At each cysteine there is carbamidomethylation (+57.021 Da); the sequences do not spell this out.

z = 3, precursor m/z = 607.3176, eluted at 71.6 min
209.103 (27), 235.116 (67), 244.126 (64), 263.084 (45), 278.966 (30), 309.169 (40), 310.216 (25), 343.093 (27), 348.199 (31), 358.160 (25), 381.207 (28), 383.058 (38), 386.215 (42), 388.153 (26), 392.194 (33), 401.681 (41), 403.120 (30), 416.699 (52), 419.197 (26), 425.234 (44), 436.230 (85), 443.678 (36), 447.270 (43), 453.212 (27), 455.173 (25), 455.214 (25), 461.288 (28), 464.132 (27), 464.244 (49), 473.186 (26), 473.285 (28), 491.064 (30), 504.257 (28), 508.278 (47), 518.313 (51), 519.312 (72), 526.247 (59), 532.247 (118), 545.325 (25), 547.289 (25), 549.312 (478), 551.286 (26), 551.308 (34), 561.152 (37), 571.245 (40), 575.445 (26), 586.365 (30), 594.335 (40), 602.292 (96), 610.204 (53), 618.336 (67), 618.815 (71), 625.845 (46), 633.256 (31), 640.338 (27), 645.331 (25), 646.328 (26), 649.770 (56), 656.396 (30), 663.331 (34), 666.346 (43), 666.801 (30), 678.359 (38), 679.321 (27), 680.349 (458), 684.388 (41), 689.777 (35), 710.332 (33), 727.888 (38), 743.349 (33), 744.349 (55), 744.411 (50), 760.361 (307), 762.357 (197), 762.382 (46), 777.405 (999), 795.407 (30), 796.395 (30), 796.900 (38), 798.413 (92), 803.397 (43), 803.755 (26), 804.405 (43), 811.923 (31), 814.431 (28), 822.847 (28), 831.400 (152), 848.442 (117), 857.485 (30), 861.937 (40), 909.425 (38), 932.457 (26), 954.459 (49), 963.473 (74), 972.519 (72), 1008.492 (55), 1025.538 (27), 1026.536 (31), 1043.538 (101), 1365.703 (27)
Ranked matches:
- VIPHAPELDAPMIFNR	0.99
PTMs: none | Share of listed intensity explained: 48% | Bonds covered: 11 of 15 | Residues whose order the peaks leave open: V1-I2, P6-E7, F14-R16
Labelled peaks:
- y6, 777.405
- y4, 549.312
- y5, 680.349
- internal PHAPE, 532.247
- y7, 848.442
- b10, 1043.538
- y3, 436.230
- y8, 963.473
- b9, 972.519
- internal PELDA, 526.247
- b5, 518.313
- b7, 744.411
- b4, 447.270
- y14 2+, 804.405
- y5-NH3, 663.331
- internal IPH, 348.199
- b10-H2O 13C, 1026.536
- b8, 857.485
- y14-H2O 2+, 795.407
- b15-H2O 2+, 814.431
- y13 3+, 504.257
- internal HA, 209.103
- b10-H2O, 1025.538
- y3-NH3, 419.197
- b3, 310.216
- internal PHAPEL, 645.331
- internal ELD, 358.160
- internal PELD, 455.214

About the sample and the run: Digestion was done with trypsin. The mass spectrometer was timsTOF Pro.